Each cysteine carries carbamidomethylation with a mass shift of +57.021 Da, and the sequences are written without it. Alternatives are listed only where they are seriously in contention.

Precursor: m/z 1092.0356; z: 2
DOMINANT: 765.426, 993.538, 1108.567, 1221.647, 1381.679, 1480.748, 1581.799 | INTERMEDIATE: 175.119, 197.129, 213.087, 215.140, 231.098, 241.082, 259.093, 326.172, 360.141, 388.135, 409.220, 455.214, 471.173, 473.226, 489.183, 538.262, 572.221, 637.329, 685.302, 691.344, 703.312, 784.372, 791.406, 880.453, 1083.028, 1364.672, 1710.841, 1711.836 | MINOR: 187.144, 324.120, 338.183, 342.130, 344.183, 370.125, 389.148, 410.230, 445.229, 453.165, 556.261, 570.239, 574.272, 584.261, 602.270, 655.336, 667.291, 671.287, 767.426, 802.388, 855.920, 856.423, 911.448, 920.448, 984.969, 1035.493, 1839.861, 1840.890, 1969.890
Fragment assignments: 175.12 is y1 +R | 338.18 is y2 +Y | 409.22 is y3 +A | 538.26 is y4 +E | 637.33 is y5 +V | 765.43 is y6 +K | 880.45 is y7 +D | 993.54 is y8 +L | 1108.57 is y9 +D | 1221.65 is y10 +L | 1381.68 is y11 +C | 691.34 is y11++ | 1480.75 is y12 +V | 1581.80 is y13 +T | 791.41 is y13++ | 1710.84 is y14 +E | 855.92 is y14++ | 1839.86 is y15 +E | 920.45 is y15++ | 984.97 is y16++ +E | 1035.49 is y17++ +T | 215.14 is b2 +LT | 344.18 is b3 +E | 473.23 is b4 +E | 602.27 is b5 +E | 703.31 is b6 +T | 802.39 is b7 +V | 911.45 is y15-H2O++ | 197.13 is b2-H2O | 326.17 is b3-H2O | 455.21 is b4-H2O | 584.26 is b5-H2O | 685.30 is b6-H2O | 784.37 is b7-H2O | 187.14 is a2 | 445.23 is a4 | 574.27 is a5 | 1083.03 is precursor-H2O++ | 213.09 is internal-TE-H2O | 231.10 is internal-TE | 241.08 is internal-EE-H2O | 259.09 is internal-EE | 342.13 is internal-TEE-H2O | 360.14 is internal-TEE | 370.13 is internal-EEE-H2O | 388.14 is internal-EEE | 389.15 is internal-CLD | 489.18 is internal-TEEE | 856.42 is y14++ isotope | 1711.84 is y14 isotope
Suggested sequence: LTEEETVCLDLDKVEAYR [almost certain]
PTMs: only the fixed ones
Chemical formula: C93H151N23O35S
Mass error: +4.7 ppm
Bonds covered: 17 of 17
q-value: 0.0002

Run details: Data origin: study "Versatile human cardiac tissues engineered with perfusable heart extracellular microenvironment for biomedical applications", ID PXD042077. Biological source: Sus scrofa domesticus. The peptides result from digestion with trypsin. Spectra from Q Exactive HF, fragmentation method HCD.